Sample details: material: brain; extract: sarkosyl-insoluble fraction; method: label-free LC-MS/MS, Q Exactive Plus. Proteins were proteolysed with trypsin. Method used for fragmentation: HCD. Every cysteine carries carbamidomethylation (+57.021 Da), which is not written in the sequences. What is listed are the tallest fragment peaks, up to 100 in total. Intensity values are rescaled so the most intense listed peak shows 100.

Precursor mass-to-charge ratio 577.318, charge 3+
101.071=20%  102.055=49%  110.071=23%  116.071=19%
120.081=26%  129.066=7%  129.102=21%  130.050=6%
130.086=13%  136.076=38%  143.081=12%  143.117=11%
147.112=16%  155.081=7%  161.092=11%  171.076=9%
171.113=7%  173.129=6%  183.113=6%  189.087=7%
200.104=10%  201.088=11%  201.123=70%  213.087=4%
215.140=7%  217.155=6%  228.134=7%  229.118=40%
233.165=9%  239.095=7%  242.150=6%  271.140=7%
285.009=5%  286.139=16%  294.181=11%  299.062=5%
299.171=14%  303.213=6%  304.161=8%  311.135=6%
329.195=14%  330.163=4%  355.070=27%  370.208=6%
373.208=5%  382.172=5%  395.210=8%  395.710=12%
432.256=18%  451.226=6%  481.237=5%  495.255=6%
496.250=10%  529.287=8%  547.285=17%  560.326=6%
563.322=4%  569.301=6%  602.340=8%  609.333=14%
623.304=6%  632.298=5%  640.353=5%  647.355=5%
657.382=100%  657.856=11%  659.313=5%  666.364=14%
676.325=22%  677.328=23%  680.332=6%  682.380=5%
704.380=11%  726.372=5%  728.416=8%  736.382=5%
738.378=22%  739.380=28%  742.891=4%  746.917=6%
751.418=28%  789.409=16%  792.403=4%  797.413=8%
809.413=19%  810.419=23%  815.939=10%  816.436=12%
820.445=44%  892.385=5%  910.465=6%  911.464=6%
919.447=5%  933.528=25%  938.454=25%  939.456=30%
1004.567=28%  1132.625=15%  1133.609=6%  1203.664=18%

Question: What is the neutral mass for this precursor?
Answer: 1728.932 Da, from (m/z − 1.00728) × 3.

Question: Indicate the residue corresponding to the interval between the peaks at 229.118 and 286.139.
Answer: The residue matching the gap of 57.021 is glycine (G), residue mass 57.021.

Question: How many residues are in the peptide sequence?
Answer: Length: 15 residues.

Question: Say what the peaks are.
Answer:
101.071  immonium Q
102.055  immonium E
129.102  y1-H2O
130.086  y1-NH3
136.076  immonium Y
147.112  y1
201.123  a2
229.118  b2
271.140  int. AQA
286.139  b3
299.171  int. GLQ
329.195  y5(2+)
370.208  int. GLQA
560.326  y4
602.340  y10(2+)
640.353  y5-NH3
657.382  y5
657.856  y11-NH3(2+)
666.364  y11(2+)
726.372  b7
751.418  y13(2+)
797.413  b8
815.939  y14(2+)
816.436  y14(2+) iso1
820.445  y6
933.528  y7
1004.567  y8
1132.625  y9
1203.664  y10

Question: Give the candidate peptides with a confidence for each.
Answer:
1. VEGLQAQALYPWRAK (prob. 99%)